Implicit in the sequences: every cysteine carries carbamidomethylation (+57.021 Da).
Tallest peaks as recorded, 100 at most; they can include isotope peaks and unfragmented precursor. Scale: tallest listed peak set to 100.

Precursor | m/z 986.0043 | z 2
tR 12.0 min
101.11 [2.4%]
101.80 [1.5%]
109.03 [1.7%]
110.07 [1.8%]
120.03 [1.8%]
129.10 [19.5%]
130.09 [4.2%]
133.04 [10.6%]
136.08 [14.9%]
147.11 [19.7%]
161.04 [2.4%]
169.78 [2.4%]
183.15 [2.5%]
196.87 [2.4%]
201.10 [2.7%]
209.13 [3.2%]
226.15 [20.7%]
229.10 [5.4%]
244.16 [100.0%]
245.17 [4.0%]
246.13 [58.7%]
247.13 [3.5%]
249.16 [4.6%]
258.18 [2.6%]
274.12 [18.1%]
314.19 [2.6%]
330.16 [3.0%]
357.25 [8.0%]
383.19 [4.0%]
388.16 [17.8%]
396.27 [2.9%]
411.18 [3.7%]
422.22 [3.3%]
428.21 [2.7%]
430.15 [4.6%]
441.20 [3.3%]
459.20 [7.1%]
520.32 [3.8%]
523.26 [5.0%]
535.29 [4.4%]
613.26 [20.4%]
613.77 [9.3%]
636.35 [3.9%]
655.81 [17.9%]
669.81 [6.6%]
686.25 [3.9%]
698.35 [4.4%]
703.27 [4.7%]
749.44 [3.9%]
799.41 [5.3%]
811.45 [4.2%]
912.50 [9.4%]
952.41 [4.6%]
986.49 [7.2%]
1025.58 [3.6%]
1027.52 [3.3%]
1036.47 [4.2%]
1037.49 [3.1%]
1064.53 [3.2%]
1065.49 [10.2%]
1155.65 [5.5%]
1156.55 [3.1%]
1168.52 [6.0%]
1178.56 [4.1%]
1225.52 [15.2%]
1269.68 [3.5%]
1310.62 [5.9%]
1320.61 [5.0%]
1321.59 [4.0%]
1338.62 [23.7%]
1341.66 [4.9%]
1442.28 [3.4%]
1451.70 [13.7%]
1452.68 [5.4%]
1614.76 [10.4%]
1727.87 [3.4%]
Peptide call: CINAEDITHNGIIYIPK (prob. 0.99)
Calculated mass: 1969.9931 Da
Precursor error: +0.5 ppm
Matched intensity: 73%
Residues whose order the peaks leave open: C1-I2, E5-D6, T8-N10
Fragment assignments: 101.11 is Imm-K, 110.07 is Imm-H, 129.10 is y1-18, 130.09 is y1-17, 133.04 is a1, 136.08 is Imm-Y, 147.11 is y1, 226.15 is y2-18, 244.16 is y2, 245.17 is y2 iso1, 246.13 is a2, 247.13 is a2 iso1, 274.12 is b2, 330.16 is int DIT, 357.25 is y3, 388.16 is b3, 422.22 is int HNGI, 428.21 is int INAE, 441.20 is b4-18, 459.20 is b4, 520.32 is y4, 613.26 is b11^2, 613.77 is b11^2 iso1, 669.81 is b12^2, 686.25 is b6-17, 703.27 is b6, 1036.47 is b9-18, 1155.65 is y10, 1168.52 is b10, 1225.52 is b11, 1320.61 is b12-18, 1321.59 is b12-17, 1338.62 is b12, 1451.70 is b13, 1614.76 is b14, 1727.87 is b15

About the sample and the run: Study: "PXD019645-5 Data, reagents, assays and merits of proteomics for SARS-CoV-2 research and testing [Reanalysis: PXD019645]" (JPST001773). Proteins were proteolysed with trypsin. Instrument for these spectra: Orbitrap Fusion Lumos.